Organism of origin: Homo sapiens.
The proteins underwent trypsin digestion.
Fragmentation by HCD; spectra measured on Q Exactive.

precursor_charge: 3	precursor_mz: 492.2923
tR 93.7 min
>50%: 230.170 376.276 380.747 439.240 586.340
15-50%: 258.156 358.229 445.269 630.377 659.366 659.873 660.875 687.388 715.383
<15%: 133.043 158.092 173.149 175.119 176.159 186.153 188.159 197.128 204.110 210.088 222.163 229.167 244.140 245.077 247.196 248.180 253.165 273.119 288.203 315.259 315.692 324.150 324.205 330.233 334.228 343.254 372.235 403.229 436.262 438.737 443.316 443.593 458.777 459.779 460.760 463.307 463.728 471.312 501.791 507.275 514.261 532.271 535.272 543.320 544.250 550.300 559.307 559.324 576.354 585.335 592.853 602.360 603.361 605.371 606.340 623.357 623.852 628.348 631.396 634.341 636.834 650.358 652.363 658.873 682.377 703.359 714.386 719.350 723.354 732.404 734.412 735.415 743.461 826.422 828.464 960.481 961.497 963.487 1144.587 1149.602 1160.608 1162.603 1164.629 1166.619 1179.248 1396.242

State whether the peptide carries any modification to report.
Yes. Present: a TMT 6/10/11-plex tag on the N-terminus and a TMT 6/10/11-plex tag on K8.

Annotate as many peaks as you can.
376.28: y(1), 324.21: y(3)^2+, 380.75: y(4)^2+, 445.27: y(5)^2+, 559.32: y(7)^2+, 358.23: b(1), 471.31: b(2), 586.34: b(3), 715.38: b(4), 828.46: b(5), 550.30: b(7)^2+, 630.38: y(3)-17, 315.69: y(3)-17^2+, 743.46: y(4)-17, 372.24: y(4)-17^2+, 436.26: y(5)-18^2+, 330.23: a(1), 443.32: a(2), 687.39: a(4), 514.26: internal DEIR, 230.17: cleaved tag

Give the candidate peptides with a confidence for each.
(tmt)-QIDEIRDK(tmt), probability 98%

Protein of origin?
DNA repair protein RAD50 (RAD50, Q92878), residues 428 to 435.

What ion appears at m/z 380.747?
The peak at m/z 380.747 comes from y(4)^2+, that is, the last 4 residues (IRDK), charge 2+.